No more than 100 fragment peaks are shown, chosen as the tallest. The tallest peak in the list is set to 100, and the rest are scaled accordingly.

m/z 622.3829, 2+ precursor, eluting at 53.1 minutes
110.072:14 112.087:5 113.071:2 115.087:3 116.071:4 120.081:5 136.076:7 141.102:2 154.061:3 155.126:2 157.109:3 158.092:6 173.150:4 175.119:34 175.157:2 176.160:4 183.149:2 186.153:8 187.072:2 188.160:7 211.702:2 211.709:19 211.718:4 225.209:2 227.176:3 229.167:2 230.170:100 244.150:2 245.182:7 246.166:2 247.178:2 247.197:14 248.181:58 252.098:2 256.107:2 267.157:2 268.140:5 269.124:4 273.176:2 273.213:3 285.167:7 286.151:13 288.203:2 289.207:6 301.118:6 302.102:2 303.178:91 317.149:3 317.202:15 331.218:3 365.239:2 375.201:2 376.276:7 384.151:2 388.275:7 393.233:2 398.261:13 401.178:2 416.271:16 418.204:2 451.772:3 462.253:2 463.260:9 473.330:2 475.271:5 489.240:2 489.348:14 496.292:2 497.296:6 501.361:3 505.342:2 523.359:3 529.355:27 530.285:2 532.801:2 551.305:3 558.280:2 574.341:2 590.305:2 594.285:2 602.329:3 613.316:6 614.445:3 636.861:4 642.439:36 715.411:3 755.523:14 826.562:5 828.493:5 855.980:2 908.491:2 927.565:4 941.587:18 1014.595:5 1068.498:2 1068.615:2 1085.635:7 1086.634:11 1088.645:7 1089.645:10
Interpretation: [+229.1629]-SVLLIADQR
Certainty: confident
Modifications: a TMT 6/10/11-plex tag on the N-terminus; Precursor mass error: +1.1 ppm; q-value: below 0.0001; Protein's organism: Synechococcus elongatus; Stretches of unproven order: none
Labelled peaks: Imm-R-NH3 = 112.087 | y1-H2O = 157.109 | y1-NH3 = 158.092 | y1 = 175.119 | internal AD = 187.072 | internal LL = 227.176 | whole tag = 230.170 | y2-H2O = 285.167 | y2-NH3 = 286.151 | a1 = 289.207 | y2 = 303.178 | b1 = 317.202 | a2 = 388.275 | b2-H2O = 398.261 | y3-NH3 = 401.178 | b2 = 416.271 | y3 = 418.204 | y4 = 489.240 | a3 = 501.361 | b3 = 529.355 | y5 = 602.329 | a4 = 614.445 | b4 = 642.439 | y6 = 715.411 | b5 = 755.523 | b6 = 826.562 | y7 = 828.493 | y8 = 927.565 | b7 = 941.587

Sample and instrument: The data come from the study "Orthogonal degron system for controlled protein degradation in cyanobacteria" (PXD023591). Source organism: Synechococcus elongatus PCC 7942 = FACHB-805. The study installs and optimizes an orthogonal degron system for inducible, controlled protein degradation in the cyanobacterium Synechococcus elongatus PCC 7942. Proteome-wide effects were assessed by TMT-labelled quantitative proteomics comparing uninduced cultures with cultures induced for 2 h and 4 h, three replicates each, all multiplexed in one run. The sample: strain: PCC 7942; method: TMT labelling, nanoLC-MS/MS Q Exactive HF-X, HCD DDA; mixed conditions: uninduced, 2 h induced, 4 h induced degron system (3 replicates each). The protease here was trypsin.